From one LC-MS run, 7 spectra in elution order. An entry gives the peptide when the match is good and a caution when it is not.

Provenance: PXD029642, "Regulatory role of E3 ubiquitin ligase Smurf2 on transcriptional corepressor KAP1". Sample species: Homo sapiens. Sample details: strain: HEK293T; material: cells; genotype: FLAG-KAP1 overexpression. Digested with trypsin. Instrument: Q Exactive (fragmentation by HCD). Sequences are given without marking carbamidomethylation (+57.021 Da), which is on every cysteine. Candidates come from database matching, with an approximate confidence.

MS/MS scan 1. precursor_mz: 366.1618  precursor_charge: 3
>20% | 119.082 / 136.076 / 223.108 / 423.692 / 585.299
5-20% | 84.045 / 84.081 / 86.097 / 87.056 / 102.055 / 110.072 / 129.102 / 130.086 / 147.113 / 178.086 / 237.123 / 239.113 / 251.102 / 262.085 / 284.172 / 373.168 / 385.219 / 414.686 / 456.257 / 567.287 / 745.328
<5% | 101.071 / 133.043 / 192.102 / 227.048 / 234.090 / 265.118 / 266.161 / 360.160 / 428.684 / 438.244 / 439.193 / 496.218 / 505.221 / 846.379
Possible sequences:
1. TYSCIHCR [25%]
Fragment annotation: 585.30 y_4 | 745.33 y_5 | 373.17 y_5²⁺ | 265.12 b_2 | 237.12 a_2 | 360.16 parent-H2O³⁺ | 86.10 immonium L/I | 110.07 immonium H | 133.04 immonium C(cam) | 136.08 immonium Y

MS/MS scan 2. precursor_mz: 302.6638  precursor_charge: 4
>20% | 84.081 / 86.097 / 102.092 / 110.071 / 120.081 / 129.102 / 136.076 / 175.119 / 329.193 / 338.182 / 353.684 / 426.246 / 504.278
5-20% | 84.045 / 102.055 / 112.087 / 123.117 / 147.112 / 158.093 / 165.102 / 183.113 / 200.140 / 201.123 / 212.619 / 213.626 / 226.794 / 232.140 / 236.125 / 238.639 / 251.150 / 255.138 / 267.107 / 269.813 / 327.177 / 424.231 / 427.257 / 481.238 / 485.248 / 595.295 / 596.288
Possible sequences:
1. KAHRTEFYR [90%]
Molecular formula: C54H82N18O14
Calculated mass: 1206.6258 Da
Fragment annotation: 175.12 y_1 | 338.18 y_2 | 485.25 y_3 | 200.14 b_2 | 165.10 b_4³⁺ | 158.09 y_1-NH3 | 596.29 y_4-H2O | 183.11 b_2-NH3 | 238.64 b_4-NH3²⁺ | 353.68 b_6-NH3²⁺ | 84.05 immonium E-H2O | 84.08 immonium K-NH3 | 102.06 immonium E | 110.07 immonium H | 112.09 immonium R-NH3 | 120.08 immonium F | 136.08 immonium Y

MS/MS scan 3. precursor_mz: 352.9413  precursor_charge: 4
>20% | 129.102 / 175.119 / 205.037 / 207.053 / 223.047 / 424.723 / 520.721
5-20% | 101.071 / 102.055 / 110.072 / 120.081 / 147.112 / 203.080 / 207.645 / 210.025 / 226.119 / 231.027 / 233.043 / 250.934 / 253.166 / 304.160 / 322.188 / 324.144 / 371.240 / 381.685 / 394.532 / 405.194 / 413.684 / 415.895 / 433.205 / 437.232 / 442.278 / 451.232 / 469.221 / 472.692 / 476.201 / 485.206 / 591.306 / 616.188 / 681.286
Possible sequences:
1. VKPQLQNAHAM(ox)R [45%]
Fragment annotation: 175.12 y_1 | 591.31 y_10²⁺ | 394.53 y_10³⁺ | 437.23 y_11³⁺ | 413.68 y_7-NH3²⁺ | 101.07 immonium Q | 110.07 immonium H

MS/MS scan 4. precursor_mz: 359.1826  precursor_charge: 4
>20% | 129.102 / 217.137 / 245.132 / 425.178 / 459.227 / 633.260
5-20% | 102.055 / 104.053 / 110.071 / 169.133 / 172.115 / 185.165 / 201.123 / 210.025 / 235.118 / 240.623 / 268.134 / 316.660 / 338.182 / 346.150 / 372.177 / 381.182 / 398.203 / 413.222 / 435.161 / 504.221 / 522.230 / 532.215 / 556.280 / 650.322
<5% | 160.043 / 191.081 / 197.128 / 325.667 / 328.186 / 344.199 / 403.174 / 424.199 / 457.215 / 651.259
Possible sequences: no confident match

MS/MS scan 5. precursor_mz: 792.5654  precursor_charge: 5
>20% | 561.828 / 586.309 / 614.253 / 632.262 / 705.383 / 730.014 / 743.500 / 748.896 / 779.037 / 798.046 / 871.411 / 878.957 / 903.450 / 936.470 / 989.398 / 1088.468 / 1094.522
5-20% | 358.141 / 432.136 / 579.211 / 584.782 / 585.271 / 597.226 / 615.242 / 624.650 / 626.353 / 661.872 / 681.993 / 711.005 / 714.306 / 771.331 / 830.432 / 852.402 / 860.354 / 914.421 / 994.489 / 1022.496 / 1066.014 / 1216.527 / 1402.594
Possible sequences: not identified

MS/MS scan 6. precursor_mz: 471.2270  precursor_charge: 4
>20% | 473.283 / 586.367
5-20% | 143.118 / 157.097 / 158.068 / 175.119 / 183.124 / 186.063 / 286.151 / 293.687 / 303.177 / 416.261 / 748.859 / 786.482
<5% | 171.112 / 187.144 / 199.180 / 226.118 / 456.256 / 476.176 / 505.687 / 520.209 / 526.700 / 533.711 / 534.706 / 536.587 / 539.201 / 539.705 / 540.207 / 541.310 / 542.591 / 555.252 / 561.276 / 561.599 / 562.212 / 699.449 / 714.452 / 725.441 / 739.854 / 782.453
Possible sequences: none found

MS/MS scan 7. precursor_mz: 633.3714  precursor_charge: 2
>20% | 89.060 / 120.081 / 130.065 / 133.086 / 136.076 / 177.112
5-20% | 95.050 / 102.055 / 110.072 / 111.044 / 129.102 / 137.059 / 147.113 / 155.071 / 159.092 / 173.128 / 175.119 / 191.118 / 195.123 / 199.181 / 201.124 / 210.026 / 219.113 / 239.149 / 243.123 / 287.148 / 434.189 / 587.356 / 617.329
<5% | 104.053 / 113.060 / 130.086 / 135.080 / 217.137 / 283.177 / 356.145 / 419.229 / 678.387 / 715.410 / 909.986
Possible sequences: none found